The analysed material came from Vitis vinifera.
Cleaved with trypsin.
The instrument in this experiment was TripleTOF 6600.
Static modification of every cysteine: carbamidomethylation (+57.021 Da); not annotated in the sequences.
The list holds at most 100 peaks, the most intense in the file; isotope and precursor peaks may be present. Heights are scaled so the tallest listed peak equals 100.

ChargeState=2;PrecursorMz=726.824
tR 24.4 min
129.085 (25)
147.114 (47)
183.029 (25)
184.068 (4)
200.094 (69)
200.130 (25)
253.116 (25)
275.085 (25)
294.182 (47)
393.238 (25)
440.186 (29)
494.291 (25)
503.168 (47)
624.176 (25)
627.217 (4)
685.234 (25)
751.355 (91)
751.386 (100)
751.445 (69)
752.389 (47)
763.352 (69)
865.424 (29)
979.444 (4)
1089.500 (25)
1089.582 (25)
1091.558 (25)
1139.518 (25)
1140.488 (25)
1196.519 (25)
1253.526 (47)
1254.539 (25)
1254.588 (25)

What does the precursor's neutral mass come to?
1451.633 Da; that is (m/z − 1.00728) times 2.

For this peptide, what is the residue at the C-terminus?
The residue is lysine (K).

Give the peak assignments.
y1+ +K (147.114) | y2+ +F (294.182) | y3+ +V (393.238) | y4+ +T (494.291) | y6+ +PC (751.386) | y7+ +N (865.424) | y8+ +N (979.444) | y9+ +C (1139.518) | y10+ +G (1196.519) | y11+ +G (1253.526) | b7-NH3+ (685.234) | int(GGC) (275.085) | y6+ isotope (752.389) | y11+ isotope (1254.539)

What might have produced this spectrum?
AQGGCNNPCTVFK
Estimated probability: 0.99